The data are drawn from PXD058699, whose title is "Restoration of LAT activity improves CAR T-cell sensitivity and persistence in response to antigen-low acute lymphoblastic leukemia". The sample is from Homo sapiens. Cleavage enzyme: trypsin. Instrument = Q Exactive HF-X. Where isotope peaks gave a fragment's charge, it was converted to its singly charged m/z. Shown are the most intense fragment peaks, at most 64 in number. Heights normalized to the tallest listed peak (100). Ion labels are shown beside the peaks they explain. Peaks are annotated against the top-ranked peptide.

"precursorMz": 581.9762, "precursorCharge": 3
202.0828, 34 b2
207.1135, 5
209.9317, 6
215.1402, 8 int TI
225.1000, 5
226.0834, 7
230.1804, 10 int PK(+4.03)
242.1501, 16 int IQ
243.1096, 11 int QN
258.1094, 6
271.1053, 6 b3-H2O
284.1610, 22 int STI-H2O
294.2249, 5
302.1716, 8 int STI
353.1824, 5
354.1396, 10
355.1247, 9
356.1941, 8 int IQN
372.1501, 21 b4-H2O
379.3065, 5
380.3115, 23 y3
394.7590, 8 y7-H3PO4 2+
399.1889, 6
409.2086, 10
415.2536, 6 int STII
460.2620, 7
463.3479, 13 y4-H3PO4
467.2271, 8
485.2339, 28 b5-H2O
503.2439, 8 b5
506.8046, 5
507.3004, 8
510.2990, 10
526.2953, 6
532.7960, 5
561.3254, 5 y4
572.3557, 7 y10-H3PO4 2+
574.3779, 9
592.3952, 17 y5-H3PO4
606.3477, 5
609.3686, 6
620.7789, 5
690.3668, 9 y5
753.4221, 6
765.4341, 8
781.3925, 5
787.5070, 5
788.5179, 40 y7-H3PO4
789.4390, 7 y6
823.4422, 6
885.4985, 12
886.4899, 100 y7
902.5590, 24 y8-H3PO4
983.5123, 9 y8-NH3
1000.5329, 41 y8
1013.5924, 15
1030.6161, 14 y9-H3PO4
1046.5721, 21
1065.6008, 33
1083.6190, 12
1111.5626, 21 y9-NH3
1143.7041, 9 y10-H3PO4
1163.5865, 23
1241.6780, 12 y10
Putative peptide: NSSTIIQNPVET(+79.97)PK(+4.03)K(+4.03)
Confidence: confident
PTMs: phosphorylation on T12, a SILAC label on K14 and a SILAC label on K15; Elemental formula: C71H115[2H]8N20O28P; Theoretical neutral mass: 1742.9055 Da; Intensity explained: 65%; Backbone bonds with an ion: 8 of 14; Protein: Coilin (COIL, P38432); Neutral mass: 1742.907 Da; Order not fixed by the main ion series: N1-S2, S3-I5, I6-Q7, P13-K15